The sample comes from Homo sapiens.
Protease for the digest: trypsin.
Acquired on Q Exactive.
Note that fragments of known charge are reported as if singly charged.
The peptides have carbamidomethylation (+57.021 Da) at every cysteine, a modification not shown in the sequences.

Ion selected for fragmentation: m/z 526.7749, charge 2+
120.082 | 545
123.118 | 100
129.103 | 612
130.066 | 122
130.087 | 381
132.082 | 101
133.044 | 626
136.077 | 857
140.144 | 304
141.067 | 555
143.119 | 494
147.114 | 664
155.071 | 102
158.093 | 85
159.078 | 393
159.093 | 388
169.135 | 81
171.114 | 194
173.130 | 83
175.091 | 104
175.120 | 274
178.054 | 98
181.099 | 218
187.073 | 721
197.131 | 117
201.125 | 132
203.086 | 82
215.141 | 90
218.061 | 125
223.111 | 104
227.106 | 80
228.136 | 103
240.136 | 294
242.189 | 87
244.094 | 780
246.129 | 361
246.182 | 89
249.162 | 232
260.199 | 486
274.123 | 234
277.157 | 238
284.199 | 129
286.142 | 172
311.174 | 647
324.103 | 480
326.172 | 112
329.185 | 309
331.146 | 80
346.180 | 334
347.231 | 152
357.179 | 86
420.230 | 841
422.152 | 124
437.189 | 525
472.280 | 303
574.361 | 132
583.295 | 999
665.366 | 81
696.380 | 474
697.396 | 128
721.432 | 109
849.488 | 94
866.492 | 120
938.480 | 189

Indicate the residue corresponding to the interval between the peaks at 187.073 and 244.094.
The match is glycine (G): gap 57.021, residue mass 57.021.

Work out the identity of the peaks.
147.11 -> y1, 260.20 -> y2, 420.23 -> y3, 583.30 -> y4, 696.38 -> y5, 866.49 -> y7, 187.07 -> b2, 244.09 -> b3, 357.18 -> b4, 129.10 -> y1-H2O, 130.09 -> y1-NH3, 242.19 -> y2-H2O, 159.08 -> a2, 329.19 -> a4, 284.20 -> internal GLI, 286.14 -> internal DGL, 437.19 -> internal IYC, 133.04 -> immonium C(cam), 136.08 -> immonium Y

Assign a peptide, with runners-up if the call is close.
  ADGLIYCLK (near certain, 99%)

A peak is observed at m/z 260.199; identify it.
Peak at m/z 260.199, assigned y2: the last 2 residues (LK), charge 1+.

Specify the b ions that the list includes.
b2, b3 and b4.